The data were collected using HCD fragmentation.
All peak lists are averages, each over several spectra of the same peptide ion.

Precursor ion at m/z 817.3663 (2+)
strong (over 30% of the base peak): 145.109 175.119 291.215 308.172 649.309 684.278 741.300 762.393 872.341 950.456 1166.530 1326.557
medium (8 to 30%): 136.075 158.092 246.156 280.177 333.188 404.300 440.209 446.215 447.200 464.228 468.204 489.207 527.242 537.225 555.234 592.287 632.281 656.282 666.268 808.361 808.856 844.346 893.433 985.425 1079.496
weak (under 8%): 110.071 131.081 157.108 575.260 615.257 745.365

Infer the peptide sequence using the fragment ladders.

The precursor ion at m/z 817.3663 carries charge 2+, so its neutral mass is 1632.718 Da.

The y ladder begins at 19.018 (water plus a proton) and is read from the C-terminus:
y1 175.119: +156.101 = R
y2 246.156: +71.037 = A
y3 333.188: +87.032 = S
y4 464.228: +131.040 = M
y5 592.287: +128.059 = Q
y6 649.309: +57.022 = G
y7 762.393: +113.084 = L/I
y8 893.433: +131.040 = M
y9 950.456: +57.023 = G
y10 1079.496: +129.040 = E
y11 1166.530: +87.034 = S
y(n) 1326.557: +160.027 = a gap that may be C + G (this step gives no order)
Subtract the last y ion from the whole peptide (MH+): 307.17 = Y with the terminal +144.10

b ions read from the N-terminal end; the starting point is a proton (1.007):
b1 308.172: +307.165 = Y with the terminal +144.10
b(n) 468.204: +160.032 = a gap that may be C + G (this step gives no order)
b(n) 555.234: +87.030 = S
b(n) 684.278: +129.044 = E
b(n) 741.300: +57.022 = G
b(n) 872.341: +131.041 = M
b(n) 985.425: +113.084 = L/I

Sequence with mass gaps: (+144.10)-Y[gap 160.032]SEGMLGQMSAR. Leu and Ile weigh the same, so both are written L.

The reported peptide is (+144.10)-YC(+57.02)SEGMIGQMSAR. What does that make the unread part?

The gap of 160.032 is C(+57.02), calculated 160.031.
Total: 1632.718 Da calculated, 1632.718 Da from the precursor.

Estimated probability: 0.99
Peaks accounted for: 175.119: y1, 246.156: y2, 333.188: y3, 464.228: y4, 592.287: y5, 649.309: y6, 762.393: y7, 893.433: y8, 950.456: y9, 1079.496: y10, 1166.530: y11, 1326.557: y12, 308.172: b1, 468.204: b2, 555.234: b3, 684.278: b4, 741.300: b5, 872.341: b6, 985.425: b7, 157.108: y1-H2O, 158.092: y1-NH3, 446.215: y4-H2O, 447.200: y4-NH3, 575.260: y5-NH3, 632.281: y6-NH3, 745.365: y7-NH3, 537.225: b3-H2O, 666.268: b4-H2O, 280.177: a1, 440.209: a2, 527.242: a3, 656.282: a4, 844.346: a6, 808.361: parent-H2O++, 808.856: parent-NH3++, 136.075: Imm-Y, 145.109: whole tag